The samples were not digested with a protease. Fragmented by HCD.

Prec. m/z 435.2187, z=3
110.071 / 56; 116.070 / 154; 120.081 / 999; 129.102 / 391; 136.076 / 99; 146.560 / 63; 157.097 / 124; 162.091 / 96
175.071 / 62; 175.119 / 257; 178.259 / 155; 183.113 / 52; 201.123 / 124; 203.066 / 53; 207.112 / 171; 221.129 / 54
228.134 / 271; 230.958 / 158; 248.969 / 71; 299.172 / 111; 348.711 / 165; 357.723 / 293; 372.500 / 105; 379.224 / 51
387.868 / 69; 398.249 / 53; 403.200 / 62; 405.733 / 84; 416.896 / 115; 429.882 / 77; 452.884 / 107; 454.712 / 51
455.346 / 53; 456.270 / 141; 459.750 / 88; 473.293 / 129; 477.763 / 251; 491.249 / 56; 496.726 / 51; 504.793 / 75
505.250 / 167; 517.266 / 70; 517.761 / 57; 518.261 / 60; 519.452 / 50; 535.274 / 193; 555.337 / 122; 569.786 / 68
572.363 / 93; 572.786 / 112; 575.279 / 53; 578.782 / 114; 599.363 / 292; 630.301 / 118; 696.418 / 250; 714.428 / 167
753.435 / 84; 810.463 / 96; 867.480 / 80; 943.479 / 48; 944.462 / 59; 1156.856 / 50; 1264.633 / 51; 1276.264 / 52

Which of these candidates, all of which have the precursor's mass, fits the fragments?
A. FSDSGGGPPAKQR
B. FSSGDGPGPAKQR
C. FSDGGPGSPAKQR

Option A: FSDSGGGPPAKQR. Ion types: b and y; matched: 11 for A, 7 for B and 5 for C.

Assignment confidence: confident, 99%
Assigned peaks: 120.081: immonium F, 175.119: y1, 207.112: a2, 348.711: y6^2, 405.733: y8^2, 477.763: y10^2, 535.274: y11^2, 569.786: y12-H2O^2, 578.782: y12^2, 599.363: y5, 696.418: y6, 753.435: y7, 810.463: y8, 867.480: y9